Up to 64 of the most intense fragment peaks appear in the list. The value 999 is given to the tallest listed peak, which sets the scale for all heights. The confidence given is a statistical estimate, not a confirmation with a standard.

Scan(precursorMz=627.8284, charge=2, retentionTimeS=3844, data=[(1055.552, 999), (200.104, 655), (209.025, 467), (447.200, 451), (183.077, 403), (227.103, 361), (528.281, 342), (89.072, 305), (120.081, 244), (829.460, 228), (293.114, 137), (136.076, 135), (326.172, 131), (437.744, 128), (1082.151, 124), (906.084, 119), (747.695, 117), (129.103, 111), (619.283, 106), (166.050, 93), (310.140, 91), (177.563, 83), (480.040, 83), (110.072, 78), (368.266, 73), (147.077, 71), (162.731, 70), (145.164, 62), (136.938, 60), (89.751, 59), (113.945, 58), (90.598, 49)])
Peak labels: y2 (310.14), y3 (447.20), y7 (829.46), y9 (1055.55), y9(2+) (528.28), b2 (200.10), y2-17 (293.11), b2-17 (183.08), internal PE (227.10), internal PEV (326.17), immonium H (110.07), immonium Y (136.08)
Suggested sequence: AQPEVGLIHQY (90%)
PTMs: none
Molecular formula: C57H87N15O17
Theoretical neutral mass: 1253.6404 Da
Precursor mass error: +1.4 ppm
Explained intensity: 62%
Backbone bonds with an ion: 4 of 10
Protein match: Semaphorin-3F (SEMA3F, Q13275)
Protein's organism: Homo sapiens
Measured neutral mass: 1253.642 Da
Residues whose order the peaks leave open: A1-Q2, P3-E4, V5-I8, Q10-Y11

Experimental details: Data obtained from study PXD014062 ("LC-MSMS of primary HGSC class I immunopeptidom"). The biological source of the sample is Homo sapiens. Conditions of this sample: material: ovarian tumor tissue; clinical group: high-grade serous ovarian carcinoma; extract: MHC class I immunoprecipitated peptides (W6/32). These are peptides measured without any protease digest. The mass spectrometer used for acquisition was Q Exactive HF.